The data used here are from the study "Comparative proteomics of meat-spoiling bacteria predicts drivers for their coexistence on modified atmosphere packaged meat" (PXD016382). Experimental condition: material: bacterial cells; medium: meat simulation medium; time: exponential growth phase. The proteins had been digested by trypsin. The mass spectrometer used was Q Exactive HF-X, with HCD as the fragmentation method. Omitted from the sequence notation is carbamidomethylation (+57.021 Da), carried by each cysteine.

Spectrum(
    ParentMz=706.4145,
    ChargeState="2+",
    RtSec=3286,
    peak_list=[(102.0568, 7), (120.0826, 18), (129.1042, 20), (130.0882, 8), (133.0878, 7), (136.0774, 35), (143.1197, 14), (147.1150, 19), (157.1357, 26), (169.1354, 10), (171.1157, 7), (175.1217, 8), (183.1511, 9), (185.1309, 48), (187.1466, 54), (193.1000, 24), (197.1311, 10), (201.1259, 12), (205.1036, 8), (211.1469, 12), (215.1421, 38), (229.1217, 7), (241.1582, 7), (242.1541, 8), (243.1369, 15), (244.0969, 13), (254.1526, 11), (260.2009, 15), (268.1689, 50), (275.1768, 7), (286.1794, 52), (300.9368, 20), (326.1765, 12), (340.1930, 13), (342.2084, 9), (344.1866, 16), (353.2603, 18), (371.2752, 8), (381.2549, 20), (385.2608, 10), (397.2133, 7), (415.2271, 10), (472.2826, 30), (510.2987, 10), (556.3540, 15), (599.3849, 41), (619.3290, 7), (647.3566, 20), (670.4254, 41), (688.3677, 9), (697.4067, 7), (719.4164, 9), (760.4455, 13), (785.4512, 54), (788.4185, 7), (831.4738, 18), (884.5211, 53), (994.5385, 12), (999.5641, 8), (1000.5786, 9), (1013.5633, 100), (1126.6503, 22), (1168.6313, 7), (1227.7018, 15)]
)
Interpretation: LATIEVDAPLEIK (very high, 99%)
Mods: none
Formula: C64H110N14O21
Calculated mass: 1410.7970 Da
Intensity explained: 68%
Cleavages seen: 9 of 12
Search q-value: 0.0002
From protein: DNA polymerase I (polA, A0AAW9K2K1)
Residues: 249-261
Organism: Carnobacterium maltaromaticum
Observed mass: 1410.814 Da
Order not fixed by the main ion series: L1-A2, P9-E11
Fragment assignments:
m/z 102.06: E immonium
m/z 129.10: y1-H2O
m/z 130.09: y1-NH3
m/z 147.12: y1
m/z 157.14: a2
m/z 183.15: int PL-CO
m/z 185.13: b2
m/z 187.15: int TI-CO
m/z 197.13: int TI-H2O
m/z 201.13: int EV-CO
m/z 211.15: int PL
m/z 215.14: int TI
m/z 229.12: int EV
m/z 243.14: int IE
m/z 260.20: y2
m/z 268.17: b3-H2O
m/z 286.18: b3
m/z 326.18: int TIE-H2O
m/z 340.19: int PLE
m/z 342.21: int IEV
m/z 344.19: int TIE
m/z 381.25: b4-H2O
m/z 397.21: int DAPL
m/z 415.23: int ATIE
m/z 510.30: b5-H2O
m/z 599.38: y5
m/z 670.43: y6
m/z 697.41: prec-H2O²⁺
m/z 785.45: y7
m/z 884.52: y8
m/z 1013.56: y9
m/z 1126.65: y10
m/z 1227.70: y11